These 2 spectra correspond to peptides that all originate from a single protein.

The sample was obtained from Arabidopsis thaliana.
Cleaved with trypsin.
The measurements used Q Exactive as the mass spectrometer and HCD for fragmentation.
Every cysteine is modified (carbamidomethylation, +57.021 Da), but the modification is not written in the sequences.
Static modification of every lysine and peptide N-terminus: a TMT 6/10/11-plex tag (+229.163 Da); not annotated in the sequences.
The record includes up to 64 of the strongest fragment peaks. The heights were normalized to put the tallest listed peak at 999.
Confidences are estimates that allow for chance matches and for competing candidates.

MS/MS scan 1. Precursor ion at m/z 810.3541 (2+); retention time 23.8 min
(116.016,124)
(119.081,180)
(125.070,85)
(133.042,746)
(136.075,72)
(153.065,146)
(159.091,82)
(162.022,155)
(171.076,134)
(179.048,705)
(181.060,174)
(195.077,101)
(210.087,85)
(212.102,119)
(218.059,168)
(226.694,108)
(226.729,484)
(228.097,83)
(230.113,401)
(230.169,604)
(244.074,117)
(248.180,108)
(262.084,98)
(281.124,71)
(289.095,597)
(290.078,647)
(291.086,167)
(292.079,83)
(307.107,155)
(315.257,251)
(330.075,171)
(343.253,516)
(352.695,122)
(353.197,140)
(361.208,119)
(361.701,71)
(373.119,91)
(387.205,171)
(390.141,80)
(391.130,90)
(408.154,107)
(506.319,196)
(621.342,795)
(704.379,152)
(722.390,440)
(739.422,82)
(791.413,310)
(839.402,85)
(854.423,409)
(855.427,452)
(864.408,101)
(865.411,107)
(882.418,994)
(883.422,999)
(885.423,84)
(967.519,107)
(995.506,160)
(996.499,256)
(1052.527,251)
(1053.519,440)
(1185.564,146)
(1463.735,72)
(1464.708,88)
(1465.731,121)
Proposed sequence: IYDTCIGCTQC (99%)
Fragment matches: 179.048 (y1) | 307.107 (y2) | 408.154 (y3) | 343.253 (b1) | 506.319 (b2) | 621.342 (b3) | 722.390 (b4) | 882.418 (b5) | 995.506 (b6) | 1052.527 (b7) | 289.095 (y2-H2O) | 290.078 (y2-NH3) | 390.141 (y3-H2O) | 391.130 (y3-NH3) | 704.379 (b4-H2O) | 864.408 (b5-H2O) | 315.257 (a1) | 854.423 (a5) | 967.519 (a6) | 133.042 (immonium C(cam)) | 136.075 (immonium Y) | 230.169 (whole tag) | 291.086 (y2-NH3 M+1) | 865.411 (b5-H2O M+1) | 883.422 (b5 M+1)

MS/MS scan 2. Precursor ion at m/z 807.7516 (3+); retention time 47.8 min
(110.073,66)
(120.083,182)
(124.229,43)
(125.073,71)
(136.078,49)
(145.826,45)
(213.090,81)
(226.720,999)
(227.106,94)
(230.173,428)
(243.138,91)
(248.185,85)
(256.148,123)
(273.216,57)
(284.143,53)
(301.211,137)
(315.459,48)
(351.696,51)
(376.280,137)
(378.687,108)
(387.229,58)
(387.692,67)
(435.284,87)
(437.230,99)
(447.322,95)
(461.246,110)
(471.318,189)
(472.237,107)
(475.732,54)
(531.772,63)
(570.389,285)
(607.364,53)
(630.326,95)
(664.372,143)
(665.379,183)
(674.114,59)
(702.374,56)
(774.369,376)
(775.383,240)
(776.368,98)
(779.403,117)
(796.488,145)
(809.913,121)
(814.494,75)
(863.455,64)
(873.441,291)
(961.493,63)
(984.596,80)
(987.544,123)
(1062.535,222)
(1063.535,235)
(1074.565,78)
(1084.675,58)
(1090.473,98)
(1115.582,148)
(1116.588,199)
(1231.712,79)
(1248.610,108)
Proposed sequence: ACPTDVLEMIPWDGCKA (99%)
Fragment matches: 447.322 (y2) | 607.364 (y3) | 664.372 (y4) | 779.403 (y5) | 1062.535 (y7) | 531.772 (y7²⁺) | 301.211 (b1) | 461.246 (b2) | 774.369 (b5) | 873.441 (b6) | 1115.582 (b8) | 273.216 (a1) | 230.173 (whole tag) | 775.383 (b5 M+1) | 1063.535 (y7 M+1) | 1116.588 (b8 M+1)

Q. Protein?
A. Photosystem I iron-sulfur center (psaC, P62090).

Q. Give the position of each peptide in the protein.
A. IYDTCIGCTQC (7-17), ACPTDVLEMIPWDGCKA (20-36).

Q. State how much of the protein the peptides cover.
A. Residue count: 28 covered of 81 total (35%).